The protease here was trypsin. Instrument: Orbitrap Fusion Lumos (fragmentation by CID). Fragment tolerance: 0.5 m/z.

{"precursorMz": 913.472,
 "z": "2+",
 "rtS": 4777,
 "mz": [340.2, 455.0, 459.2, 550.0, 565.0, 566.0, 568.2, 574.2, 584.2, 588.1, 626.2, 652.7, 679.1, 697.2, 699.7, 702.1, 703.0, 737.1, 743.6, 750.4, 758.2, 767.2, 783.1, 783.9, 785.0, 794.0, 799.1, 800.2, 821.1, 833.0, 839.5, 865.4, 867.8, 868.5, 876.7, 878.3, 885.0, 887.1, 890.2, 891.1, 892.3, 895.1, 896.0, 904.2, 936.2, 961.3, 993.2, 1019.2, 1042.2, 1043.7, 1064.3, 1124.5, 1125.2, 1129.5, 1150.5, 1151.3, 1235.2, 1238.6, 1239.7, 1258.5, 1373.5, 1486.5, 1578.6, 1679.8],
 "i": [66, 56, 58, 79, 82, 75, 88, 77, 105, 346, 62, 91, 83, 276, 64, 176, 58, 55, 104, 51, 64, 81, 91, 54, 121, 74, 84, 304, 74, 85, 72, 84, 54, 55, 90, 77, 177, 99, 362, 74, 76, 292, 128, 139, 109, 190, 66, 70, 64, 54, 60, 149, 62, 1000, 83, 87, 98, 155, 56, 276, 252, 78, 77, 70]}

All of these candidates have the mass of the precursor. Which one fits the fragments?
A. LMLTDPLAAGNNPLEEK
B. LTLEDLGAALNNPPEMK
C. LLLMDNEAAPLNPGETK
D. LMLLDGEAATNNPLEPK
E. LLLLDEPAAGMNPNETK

LLLLDEPAAGMNPNETK, choice E.

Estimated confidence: 0.99
Peak assignments:
340.2 → b3
565.0 → y11^2+
568.2 → b5
588.1 → y5
679.1 → b6-H2O
697.2 → b6
702.1 → y6
703.0 → y6 isotope
743.6 → y14^2+
800.2 → y15^2+
833.0 → y7
865.4 → b8
890.2 → y8
891.1 → y8 isotope
904.2 → parent-H2O^2+
936.2 → b9
961.3 → y9
1124.5 → b11
1129.5 → y11
1238.6 → b12
1239.7 → b12 isotope
1258.5 → y12
1373.5 → y13
1486.5 → y14
1578.6 → b15
1679.8 → b16